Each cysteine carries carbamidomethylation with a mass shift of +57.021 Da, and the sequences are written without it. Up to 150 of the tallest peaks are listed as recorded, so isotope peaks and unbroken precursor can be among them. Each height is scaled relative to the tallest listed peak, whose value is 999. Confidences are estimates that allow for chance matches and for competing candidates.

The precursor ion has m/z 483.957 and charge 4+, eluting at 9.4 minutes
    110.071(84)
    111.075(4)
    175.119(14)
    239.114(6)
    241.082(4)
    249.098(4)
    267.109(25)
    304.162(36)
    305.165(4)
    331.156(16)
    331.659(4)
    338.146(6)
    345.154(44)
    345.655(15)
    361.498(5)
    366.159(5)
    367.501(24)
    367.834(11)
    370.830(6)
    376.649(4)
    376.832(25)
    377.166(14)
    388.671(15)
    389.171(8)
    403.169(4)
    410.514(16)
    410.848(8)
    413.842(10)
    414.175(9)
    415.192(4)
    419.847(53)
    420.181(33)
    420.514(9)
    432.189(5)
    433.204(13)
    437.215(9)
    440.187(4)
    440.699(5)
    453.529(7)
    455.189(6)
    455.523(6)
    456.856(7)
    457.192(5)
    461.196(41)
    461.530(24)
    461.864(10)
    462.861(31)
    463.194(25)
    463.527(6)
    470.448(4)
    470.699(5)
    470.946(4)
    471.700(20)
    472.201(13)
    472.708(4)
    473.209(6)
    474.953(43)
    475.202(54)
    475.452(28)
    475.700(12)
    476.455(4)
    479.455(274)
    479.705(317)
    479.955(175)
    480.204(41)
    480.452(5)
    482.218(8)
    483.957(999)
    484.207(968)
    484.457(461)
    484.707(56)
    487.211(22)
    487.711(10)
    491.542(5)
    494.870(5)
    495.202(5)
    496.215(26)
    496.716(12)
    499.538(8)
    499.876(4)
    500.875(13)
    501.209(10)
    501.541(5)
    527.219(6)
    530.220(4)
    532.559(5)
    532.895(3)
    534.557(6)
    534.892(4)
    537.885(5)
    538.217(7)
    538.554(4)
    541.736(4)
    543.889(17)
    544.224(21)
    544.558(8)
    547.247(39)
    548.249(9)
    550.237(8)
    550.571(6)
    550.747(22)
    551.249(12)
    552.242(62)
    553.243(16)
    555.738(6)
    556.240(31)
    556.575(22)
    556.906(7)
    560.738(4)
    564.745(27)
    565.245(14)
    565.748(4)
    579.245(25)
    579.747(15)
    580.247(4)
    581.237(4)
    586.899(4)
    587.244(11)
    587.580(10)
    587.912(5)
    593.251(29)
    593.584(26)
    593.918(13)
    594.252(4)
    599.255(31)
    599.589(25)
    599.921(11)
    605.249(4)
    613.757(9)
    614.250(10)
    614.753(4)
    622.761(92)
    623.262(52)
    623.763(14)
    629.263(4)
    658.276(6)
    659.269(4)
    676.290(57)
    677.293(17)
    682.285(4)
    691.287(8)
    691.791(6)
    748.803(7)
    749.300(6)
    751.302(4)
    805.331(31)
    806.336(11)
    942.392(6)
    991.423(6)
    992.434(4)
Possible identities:
- HEAVDHSSQHEENEER (99%)
Molecular formula: C76H113N27O33; Precursor neutral mass: 1931.799 Da
What each peak is:
* 110.071 = imm H
* 111.075 = imm H M+1
* 175.119 = y1
* 239.114 = a2
* 249.098 = b2-H2O
* 267.109 = b2
* 304.162 = y2
* 305.165 = y2 M+1
* 338.146 = b3
* 345.154 = b6++
* 345.655 = b6++ M+1
* 376.832 = b10+++
* 377.166 = b10+++ M+1
* 388.671 = b7++
* 389.171 = b7++ M+1
* 403.169 = y6++
* 415.192 = y3-H2O
* 419.847 = b11+++
* 420.181 = b11+++ M+1
* 420.514 = b11+++ M+2
* 432.189 = b8++
* 433.204 = y3
* 437.215 = b4
* 440.187 = int. HSSQ
* 461.196 = y11+++
* 461.530 = y11+++ M+1
* 461.864 = y11+++ M+2
* 462.861 = b12+++
* 463.194 = b12+++ M+1
* 463.527 = b12+++ M+2
* 471.700 = y7++
* 472.201 = y7++ M+1
* 479.455 = precursor-H2O++++
* 479.705 = precursor-NH3++++
* 479.955 = precursor-NH3++++ M+1
* 480.204 = precursor-NH3++++ M+2
* 480.452 = precursor-NH3++++ M+3
* 483.957 = precursor++++
* 484.207 = precursor++++ M+1
* 484.457 = precursor++++ M+2
* 484.707 = precursor++++ M+3
* 487.211 = b9-H2O++
* 487.711 = b9-H2O++ M+1
* 496.215 = b9++
* 496.716 = b9++ M+1
* 499.538 = y12+++
* 499.876 = y12+++ M+1
* 500.875 = b13+++
* 501.209 = b13+++ M+1
* 501.541 = b13+++ M+2
* 527.219 = y8-NH3++
* 530.220 = y4-NH3
* 532.559 = y13+++
* 532.895 = y13+++ M+1
* 543.889 = b14+++
* 544.224 = b14+++ M+1
* 544.558 = b14+++ M+2
* 547.247 = y4
* 548.249 = y4 M+1
* 552.242 = b5
* 553.243 = b5 M+1
* 555.738 = b10-H2O++
* 556.240 = y14+++
* 556.575 = y14+++ M+1
* 556.906 = y14+++ M+2
* 564.745 = b10++
* 565.245 = b10++ M+1
* 565.748 = b10++ M+2
* 579.245 = y9++
* 579.747 = y9++ M+1
* 580.247 = y9++ M+2
* 586.899 = b15+++
* 599.255 = y15+++
* 599.589 = y15+++ M+1
* 599.921 = y15+++ M+2
* 613.757 = y10-H2O++
* 614.250 = y10-NH3++
* 614.753 = y10-NH3++ M+1
* 622.761 = y10++
* 623.262 = y10++ M+1
* 623.763 = y10++ M+2
* 629.263 = b11++
* 658.276 = y5-H2O
* 659.269 = y5-NH3
* 676.290 = y5
* 677.293 = y5 M+1
* 682.285 = y11-H2O++
* 691.287 = y11++
* 691.791 = y11++ M+1
* 748.803 = y12++
* 749.300 = y12++ M+1
* 805.331 = y6
* 806.336 = y6 M+1
* 942.392 = y7
* 991.423 = b9
* 992.434 = b9 M+1

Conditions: Conditions of this sample: run type: standard. Peptide fragmentation: HCD. The peptides are synthetic standards.